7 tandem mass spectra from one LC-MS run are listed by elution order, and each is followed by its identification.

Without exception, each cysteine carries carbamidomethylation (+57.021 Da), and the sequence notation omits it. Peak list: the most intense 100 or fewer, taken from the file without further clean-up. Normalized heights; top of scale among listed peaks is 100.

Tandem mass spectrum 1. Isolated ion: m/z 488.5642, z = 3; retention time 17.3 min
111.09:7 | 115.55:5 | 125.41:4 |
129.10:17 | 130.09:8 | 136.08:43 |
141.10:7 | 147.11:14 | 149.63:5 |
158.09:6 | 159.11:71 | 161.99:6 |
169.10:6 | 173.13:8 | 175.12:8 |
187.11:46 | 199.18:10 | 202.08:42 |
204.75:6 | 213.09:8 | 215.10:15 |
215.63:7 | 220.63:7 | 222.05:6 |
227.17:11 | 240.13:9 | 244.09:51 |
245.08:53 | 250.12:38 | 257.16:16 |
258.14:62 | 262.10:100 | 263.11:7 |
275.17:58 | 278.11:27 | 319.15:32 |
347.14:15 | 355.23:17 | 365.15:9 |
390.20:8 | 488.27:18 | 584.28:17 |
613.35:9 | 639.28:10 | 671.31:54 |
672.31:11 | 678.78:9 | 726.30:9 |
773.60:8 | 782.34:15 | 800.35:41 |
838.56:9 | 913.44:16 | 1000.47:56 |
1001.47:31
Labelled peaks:
y1	147.11
y2	275.17
y3	390.20
y5	584.28
y6	671.31
y7	800.35
y8	913.44
y9	1000.47
b2	187.11
y1-H2O	129.10
y1-NH3	130.09
y2-H2O	257.16
y2-NH3	258.14
y7-H2O	782.34
b2-H2O	169.10
a2	159.11
internal SN	202.08
internal DQ	244.09
internal NY-CO	250.12
internal NY	278.11
internal SNY-H2O	347.14
internal SNY	365.15
imm. Y	136.08
y6 M+1	672.31
y9 M+1	1001.47
Peptide candidates:
#1 VSNYSLESGHDQK | 0.99
Modifications: none
Elemental formula: C61H94N18O24
Organism: Homo sapiens

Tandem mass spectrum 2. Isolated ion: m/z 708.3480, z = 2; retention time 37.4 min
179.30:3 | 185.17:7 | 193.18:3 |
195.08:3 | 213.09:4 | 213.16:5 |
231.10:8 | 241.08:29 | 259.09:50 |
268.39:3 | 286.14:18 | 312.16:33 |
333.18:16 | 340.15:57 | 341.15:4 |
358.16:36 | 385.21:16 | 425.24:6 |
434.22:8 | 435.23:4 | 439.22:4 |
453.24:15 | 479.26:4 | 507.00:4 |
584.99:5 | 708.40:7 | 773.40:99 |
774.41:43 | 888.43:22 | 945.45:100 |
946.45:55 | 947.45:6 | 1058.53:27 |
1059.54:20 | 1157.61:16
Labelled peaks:
y3	333.18
y4	434.22
y7	773.40
y8	888.43
y9	945.45
y10	1058.53
y11	1157.61
b2	259.09
b3	358.16
b2-H2O	241.08
b3-H2O	340.15
b4-H2O	453.24
a2	231.10
internal VL-CO	185.17
internal DP	213.09
internal VL	213.16
internal LGD	286.14
internal VLGD	385.21
b3-H2O M+1	341.15
y4 M+1	435.23
y7 M+1	774.41
y9 M+1	946.45
y9 M+2	947.45
y10 M+1	1059.54
Peptide candidates:
#1 EEVLGDPELTGEK | 0.99
Modifications: none
Elemental formula: C60H98N14O25
Organism: Homo sapiens

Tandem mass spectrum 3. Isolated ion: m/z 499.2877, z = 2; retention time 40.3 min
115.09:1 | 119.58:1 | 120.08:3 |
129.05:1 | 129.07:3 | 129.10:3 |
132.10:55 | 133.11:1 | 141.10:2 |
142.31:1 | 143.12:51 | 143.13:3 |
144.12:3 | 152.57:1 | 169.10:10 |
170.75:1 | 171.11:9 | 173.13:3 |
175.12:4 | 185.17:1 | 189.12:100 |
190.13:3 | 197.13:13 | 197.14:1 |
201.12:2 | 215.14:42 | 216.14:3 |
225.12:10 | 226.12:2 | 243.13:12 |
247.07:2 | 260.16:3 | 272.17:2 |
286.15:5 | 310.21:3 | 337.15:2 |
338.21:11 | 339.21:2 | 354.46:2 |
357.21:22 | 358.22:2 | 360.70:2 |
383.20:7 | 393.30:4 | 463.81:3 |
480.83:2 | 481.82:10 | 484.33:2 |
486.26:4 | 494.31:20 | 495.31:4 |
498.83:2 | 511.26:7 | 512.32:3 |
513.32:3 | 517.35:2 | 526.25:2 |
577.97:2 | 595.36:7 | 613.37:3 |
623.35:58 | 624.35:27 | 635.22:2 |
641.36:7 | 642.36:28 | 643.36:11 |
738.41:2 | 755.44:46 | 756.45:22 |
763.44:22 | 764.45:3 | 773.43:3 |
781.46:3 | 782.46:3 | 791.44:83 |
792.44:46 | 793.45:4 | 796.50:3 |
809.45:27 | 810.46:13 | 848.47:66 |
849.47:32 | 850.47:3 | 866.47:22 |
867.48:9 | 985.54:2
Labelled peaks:
y1	132.10
y2	189.12
y3	260.16
y4	357.21
y5	486.26
y6	642.36
y7	755.44
b2	243.13
b4	512.32
b5	641.36
b6	738.41
b7	809.45
b8	866.47
y2-H2O	171.11
b2-H2O	225.12
b3-H2O	338.21
b4-H2O	494.31
b5-H2O	623.35
b6-H2O++	360.70
b7-H2O	791.44
b8-H2O	848.47
a2	215.14
a4	484.33
a5	613.37
a7	781.46
internal AG	129.07
internal PA-CO	141.10
internal PA	169.10
internal PAG	226.12
internal REP	383.20
y1 M+1	133.11
y2 M+1	190.13
a2 M+1	216.14
b3-H2O M+1	339.21
y4 M+1	358.22
b5-H2O M+1	624.35
y6 M+1	643.36
y7 M+1	756.45
a7 M+1	782.46
b7-H2O M+1	792.44
b7-H2O M+2	793.45
b7 M+1	810.46
b8-H2O M+1	849.47
b8-H2O M+2	850.47
b8 M+1	867.48
Peptide candidates:
#1 ELLREPAGL | 0.99
Modifications: none
Elemental formula: C44H76N12O14
Organism: Homo sapiens

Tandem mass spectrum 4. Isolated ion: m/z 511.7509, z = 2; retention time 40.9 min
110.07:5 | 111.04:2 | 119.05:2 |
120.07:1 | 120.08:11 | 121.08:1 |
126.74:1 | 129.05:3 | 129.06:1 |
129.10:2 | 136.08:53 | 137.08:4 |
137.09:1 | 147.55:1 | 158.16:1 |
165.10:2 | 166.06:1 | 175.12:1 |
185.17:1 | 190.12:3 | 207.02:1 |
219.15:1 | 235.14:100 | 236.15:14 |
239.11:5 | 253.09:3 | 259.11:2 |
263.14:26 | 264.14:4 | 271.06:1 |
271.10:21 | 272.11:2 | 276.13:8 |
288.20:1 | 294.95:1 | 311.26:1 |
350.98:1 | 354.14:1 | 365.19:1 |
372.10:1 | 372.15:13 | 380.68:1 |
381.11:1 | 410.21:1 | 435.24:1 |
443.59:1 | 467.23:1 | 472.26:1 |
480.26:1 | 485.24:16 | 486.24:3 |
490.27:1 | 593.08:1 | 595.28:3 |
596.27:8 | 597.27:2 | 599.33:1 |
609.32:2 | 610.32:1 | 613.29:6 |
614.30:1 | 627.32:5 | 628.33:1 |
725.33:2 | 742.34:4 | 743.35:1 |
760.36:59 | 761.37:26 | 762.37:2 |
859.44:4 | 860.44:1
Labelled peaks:
y2	271.10
y3	372.15
y4	485.24
y5	613.29
y6	760.36
y6++	380.68
y7	859.44
b2	263.14
b3	410.21
y2-H2O	253.09
y3-H2O	354.14
y4-H2O	467.23
y5-H2O	595.28
y5-NH3	596.27
y6-H2O	742.34
a2	235.14
internal TH	239.11
internal FQ	276.13
internal QLTH	480.26
internal FQLT	490.27
imm. H	110.07
imm. F	120.08
imm. Y	136.08
imm. F M+1	121.08
imm. Y M+1	137.08
a2 M+1	236.15
b2 M+1	264.14
y2 M+1	272.11
y4 M+1	486.24
y5 M+1	614.30
y6-H2O M+1	743.35
y6 M+1	761.37
y6 M+2	762.37
y7 M+1	860.44
Peptide candidates:
#1 YVFQLTHD | 0.99
Modifications: none
Elemental formula: C48H67N11O14
Organism: Homo sapiens

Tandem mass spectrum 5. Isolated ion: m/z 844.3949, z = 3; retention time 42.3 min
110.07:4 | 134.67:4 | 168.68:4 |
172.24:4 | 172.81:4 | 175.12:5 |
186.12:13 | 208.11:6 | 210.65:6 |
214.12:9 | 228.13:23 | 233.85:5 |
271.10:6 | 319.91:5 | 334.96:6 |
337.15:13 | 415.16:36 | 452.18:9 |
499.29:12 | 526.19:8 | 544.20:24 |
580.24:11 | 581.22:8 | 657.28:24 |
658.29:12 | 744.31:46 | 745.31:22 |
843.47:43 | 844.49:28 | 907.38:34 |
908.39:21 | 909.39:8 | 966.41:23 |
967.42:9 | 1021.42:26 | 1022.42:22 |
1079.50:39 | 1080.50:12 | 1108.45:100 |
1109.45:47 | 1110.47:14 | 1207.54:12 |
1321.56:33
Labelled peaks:
y2	271.10
y4	415.16
y5	544.20
y6	657.28
y7	744.31
y8	907.38
y9	1021.42
y10	1108.45
y12	1321.56
y5-H2O	526.19
b2-H2O	208.11
b3-NH3	337.15
b4-NH3	452.18
b5-H2O	580.24
b5-NH3	581.22
b9-NH3	966.41
b10-NH3	1079.50
internal NV-CO	186.12
internal NV	214.12
internal IN	228.13
imm. H	110.07
y6 M+1	658.29
y7 M+1	745.31
y8 M+1	908.39
y8 M+2	909.39
b9-NH3 M+1	967.42
y9 M+1	1022.42
b10-NH3 M+1	1080.50
y10 M+1	1109.45
y10 M+2	1110.47
Peptide candidates:
#1 QPQDEKAEGLINVSNYSLESGHD as its M+1 isotope | 0.90
Modifications: none
Elemental formula: C106H164N30O42
Organism: Homo sapiens

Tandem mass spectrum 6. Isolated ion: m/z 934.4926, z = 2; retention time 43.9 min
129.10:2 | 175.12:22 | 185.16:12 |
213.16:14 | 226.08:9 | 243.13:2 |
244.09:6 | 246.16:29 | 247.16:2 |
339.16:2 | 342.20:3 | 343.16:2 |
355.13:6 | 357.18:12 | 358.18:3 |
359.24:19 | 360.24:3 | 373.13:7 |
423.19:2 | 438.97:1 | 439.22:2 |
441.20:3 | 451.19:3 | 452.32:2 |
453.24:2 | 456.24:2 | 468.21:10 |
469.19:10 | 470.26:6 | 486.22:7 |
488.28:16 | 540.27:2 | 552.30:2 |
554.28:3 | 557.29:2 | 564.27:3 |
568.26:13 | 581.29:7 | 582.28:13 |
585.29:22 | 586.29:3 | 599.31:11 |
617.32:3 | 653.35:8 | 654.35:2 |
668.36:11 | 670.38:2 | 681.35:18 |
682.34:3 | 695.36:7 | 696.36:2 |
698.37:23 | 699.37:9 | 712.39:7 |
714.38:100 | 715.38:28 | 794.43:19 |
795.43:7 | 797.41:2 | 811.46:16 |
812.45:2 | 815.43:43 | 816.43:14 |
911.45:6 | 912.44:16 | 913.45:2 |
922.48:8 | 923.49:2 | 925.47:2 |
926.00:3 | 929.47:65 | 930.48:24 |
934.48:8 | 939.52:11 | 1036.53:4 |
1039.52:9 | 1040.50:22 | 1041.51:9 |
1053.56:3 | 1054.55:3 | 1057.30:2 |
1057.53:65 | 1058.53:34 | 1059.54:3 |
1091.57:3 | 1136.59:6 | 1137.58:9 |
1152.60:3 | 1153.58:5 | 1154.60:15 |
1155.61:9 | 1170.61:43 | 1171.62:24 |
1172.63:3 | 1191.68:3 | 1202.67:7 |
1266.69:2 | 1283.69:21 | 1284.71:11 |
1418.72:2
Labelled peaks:
y1	175.12
y2	246.16
y3	359.24
y4	488.28
y5	617.32
y6	714.38
y7	815.43
y8	929.47
y9	1057.53
y10	1170.61
y11	1283.69
b2	213.16
b3	342.20
b4	456.24
b5	585.29
b6	698.37
b7	811.46
b8	939.52
b9	1053.56
b10	1154.60
y5-H2O	599.31
y7-H2O	797.41
y8-H2O	911.45
y8-NH3	912.44
y9-H2O	1039.52
y9-NH3	1040.50
y10-H2O	1152.60
y10-NH3	1153.58
b4-NH3	439.22
b5-NH3	568.26
b6-NH3	681.35
b7-NH3	794.43
b8-NH3	922.48
b9-NH3	1036.53
b10-H2O	1136.59
b10-NH3	1137.58
a2	185.16
a5	557.29
a6	670.38
internal EN-H2O	226.08
internal EL	243.13
internal EN	244.09
internal NEL-H2O	339.16
internal VEN	343.16
internal ENE-H2O	355.13
internal NEL	357.18
internal ENE	373.13
internal NELL	470.26
internal ENEL	486.22
internal PEEIA	540.27
y2 M+1	247.16
internal NEL M+1	358.18
y3 M+1	360.24
b5 M+1	586.29
b6 M+1	699.37
y6 M+1	715.38
y7 M+1	816.43
y8-NH3 M+1	913.45
b8-NH3 M+1	923.49
y8 M+1	930.48
y9-NH3 M+1	1041.51
b9 M+1	1054.55
y9 M+1	1058.53
y9 M+2	1059.54
b10 M+1	1155.61
y10 M+1	1171.62
y10 M+2	1172.63
Peptide candidates:
#1 LVENELLQNTPEEIAR | 0.99
Modifications: none
Elemental formula: C80H134N22O29
Organism: Homo sapiens

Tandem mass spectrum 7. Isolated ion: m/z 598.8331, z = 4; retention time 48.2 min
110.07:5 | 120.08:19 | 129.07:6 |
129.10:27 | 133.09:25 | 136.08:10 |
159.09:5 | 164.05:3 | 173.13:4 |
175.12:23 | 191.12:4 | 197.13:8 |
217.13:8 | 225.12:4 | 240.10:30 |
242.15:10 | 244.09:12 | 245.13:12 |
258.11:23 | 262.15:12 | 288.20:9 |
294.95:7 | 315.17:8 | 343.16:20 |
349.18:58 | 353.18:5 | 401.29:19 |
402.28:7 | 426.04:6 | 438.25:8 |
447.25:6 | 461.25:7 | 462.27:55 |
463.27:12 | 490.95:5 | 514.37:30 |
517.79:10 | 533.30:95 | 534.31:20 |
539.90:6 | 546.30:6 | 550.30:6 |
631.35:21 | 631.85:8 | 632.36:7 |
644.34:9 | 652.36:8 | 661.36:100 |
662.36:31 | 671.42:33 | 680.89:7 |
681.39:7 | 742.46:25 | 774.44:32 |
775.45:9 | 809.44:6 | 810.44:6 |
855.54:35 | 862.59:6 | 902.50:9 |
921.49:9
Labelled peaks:
y1	175.12
y2	262.15
y3	349.18
y4	462.27
y5	533.30
y6	661.36
y7	774.44
y8	902.50
b8	921.49
b8++	461.25
b9++	517.79
b12++	631.35
b13++	680.89
b15++	809.44
internal QE-H2O	240.10
internal QL	242.15
internal QE	258.11
internal GGVE	343.16
imm. H	110.07
y4 M+1	463.27
y5 M+1	534.31
b12++ M+1	631.85
b12++ M+2	632.36
y6 M+1	662.36
b13++ M+1	681.39
y7 M+1	775.45
Peptide candidates:
#1 RSLGHQELILGGVEQLQALSSR as its M+1 isotope | 0.90
Modifications: none
Elemental formula: C102H175N33O33
Organism: Homo sapiens

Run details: Sampled organism(s): Homo sapiens. Fragment ions were generated by HCD.